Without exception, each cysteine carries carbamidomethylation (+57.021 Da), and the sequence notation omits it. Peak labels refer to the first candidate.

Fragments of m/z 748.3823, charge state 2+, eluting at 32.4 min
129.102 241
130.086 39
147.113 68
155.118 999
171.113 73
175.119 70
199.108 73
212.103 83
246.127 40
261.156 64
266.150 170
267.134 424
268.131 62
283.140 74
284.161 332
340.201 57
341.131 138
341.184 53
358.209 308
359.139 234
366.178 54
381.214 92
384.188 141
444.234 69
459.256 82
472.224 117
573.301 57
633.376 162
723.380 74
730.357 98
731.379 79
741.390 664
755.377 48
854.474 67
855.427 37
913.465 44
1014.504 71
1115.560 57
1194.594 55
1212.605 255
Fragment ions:
y1+ 147.113
y2+ 261.156
y3+ 358.209
y4+ 459.256
y5+ 573.301
y7+ 741.390
y8+ 854.474
y9+ 1014.504
y10+ 1115.560
y11+ 1212.605
b2+ 284.161
b3+ 381.214
b6+ 755.377
y1-H2O+ 129.102
y1-NH3+ 130.086
y3-H2O+ 340.201
y3-NH3+ 341.184
y7-H2O+ 723.380
y11-H2O+ 1194.594
b2-H2O+ 266.150
b2-NH3+ 267.134
internal-PT-CO 171.113
internal-PT 199.108
internal-PN 212.103
internal-PAN 283.140
internal-PTC-H2O 341.131
internal-PTC 359.139
internal-PANT 384.188
internal-PTCI 472.224
Matches:
1) (+26.02)-EKPTCIPANTPNK | strong, 85%
2) another sequence or form | very weak, 15%
Backbone bonds with an ion: 10 of 12
Protein match: Hemin-binding protein B (hbpB, Q73L11)
Location: 371-383
Residues whose order the peaks leave open: E1-K2, P7-A8

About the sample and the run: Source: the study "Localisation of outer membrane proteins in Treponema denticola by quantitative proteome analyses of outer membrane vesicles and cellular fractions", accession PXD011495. The analysed material came from Treponema denticola ATCC 35405. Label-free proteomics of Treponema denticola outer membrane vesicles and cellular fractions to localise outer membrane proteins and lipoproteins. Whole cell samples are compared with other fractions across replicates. Experimental condition: strain: ATCC 35405. The proteins had been digested by trypsin. These are HCD spectra acquired on Q Exactive.